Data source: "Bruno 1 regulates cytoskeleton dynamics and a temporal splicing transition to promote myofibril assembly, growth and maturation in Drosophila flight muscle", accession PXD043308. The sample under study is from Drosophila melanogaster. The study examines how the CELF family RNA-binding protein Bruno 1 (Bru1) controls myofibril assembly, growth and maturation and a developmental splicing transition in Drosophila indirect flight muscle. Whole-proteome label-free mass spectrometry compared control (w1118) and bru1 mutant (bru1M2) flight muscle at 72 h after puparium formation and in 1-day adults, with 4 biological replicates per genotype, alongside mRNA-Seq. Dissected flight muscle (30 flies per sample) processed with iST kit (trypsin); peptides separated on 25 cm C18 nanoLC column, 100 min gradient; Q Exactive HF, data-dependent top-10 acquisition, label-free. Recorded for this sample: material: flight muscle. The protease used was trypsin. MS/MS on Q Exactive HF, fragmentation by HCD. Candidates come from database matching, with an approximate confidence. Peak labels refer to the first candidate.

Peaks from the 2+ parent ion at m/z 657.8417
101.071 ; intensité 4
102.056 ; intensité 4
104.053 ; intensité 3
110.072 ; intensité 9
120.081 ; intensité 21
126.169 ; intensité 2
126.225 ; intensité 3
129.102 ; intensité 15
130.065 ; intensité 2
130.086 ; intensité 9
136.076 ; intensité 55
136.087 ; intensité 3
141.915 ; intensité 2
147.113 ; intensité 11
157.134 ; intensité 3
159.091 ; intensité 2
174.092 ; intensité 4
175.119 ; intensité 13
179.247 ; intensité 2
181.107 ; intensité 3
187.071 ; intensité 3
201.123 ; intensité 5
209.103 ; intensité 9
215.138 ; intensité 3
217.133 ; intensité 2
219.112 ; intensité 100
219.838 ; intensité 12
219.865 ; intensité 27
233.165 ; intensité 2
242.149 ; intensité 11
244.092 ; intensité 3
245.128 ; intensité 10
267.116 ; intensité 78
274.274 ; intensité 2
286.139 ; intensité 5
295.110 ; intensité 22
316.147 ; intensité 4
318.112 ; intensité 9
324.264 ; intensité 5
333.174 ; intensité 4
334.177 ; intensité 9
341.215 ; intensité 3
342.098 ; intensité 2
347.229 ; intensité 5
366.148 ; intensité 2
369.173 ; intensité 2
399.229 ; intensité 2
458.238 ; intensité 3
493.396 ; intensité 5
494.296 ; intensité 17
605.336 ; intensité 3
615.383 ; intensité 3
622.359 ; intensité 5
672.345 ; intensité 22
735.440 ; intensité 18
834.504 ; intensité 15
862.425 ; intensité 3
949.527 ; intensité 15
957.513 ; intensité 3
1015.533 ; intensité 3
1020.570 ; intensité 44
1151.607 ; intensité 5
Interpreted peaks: 147.113 y1 +K; 347.229 y3 +SI; 494.296 y4 +F; 622.359 y5 +Q; 735.440 y6 +L; 834.504 y7 +V; 949.527 y8 +D; 1020.570 y9 +A; 1151.607 y10 +M; 295.110 b2 +YM; 366.148 b3 +A; 129.102 y1-18; 130.086 y1-17; 267.116 a2; 187.071 internal AD; 201.123 internal SI; 242.149 internal LQ; 286.139 internal ADV; 318.112 internal MAD; 341.215 internal VLQ; 101.071 Imm-Q; 104.053 Imm-M; 120.081 Imm-F; 136.076 Imm-Y
Interpretation: YMADVLQFSIK
Confidence: 0.99
Precursor error: -0.1 ppm
Explained intensity: 56%
Cleavages seen: 9 of 10
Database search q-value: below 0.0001
Observed mass: 1313.669 Da
Order taken from the database: S9-I10